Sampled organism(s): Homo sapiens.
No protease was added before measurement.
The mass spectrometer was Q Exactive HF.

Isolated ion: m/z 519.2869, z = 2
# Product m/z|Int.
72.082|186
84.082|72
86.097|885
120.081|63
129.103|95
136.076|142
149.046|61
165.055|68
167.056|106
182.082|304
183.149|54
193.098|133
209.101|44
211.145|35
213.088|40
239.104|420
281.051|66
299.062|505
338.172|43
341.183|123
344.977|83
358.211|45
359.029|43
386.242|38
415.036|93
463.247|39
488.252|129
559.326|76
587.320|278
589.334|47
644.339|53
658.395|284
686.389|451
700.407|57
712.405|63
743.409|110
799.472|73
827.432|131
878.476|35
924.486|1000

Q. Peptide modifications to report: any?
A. No, nothing to report.

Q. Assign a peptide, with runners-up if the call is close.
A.
1. IPDKFVVGY: 99%

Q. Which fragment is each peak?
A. y8 = 924.486, Imm-L/I = 86.097, int(PDKFVV) = 686.389, y2 = 239.104, y1 = 182.082, int(PDKFV) = 587.320, Imm-V = 72.082, Imm-Y = 136.076, y7 = 827.432, int(PDKF) = 488.252, int(PDK) = 341.183, b7 = 799.472, Imm-K-NH3 = 84.082, y6 = 712.405, Imm-F = 120.081, b6 = 700.407, a2 = 183.149, y3 = 338.172, int(PD) = 213.088, b2 = 211.145

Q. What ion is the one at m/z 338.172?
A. The ion y3 gives the peak at m/z 338.172; it corresponds to the last 3 residues (VGY), charge 1+.

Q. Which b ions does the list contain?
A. b2, b6 and b7.

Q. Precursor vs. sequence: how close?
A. Referenced to the computed m/z of 519.2869, the error is -0.1 ppm.

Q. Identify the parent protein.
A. Hypoxanthine-guanine phosphoribosyltransferase (HPRT1, P00492), residues 183 to 191.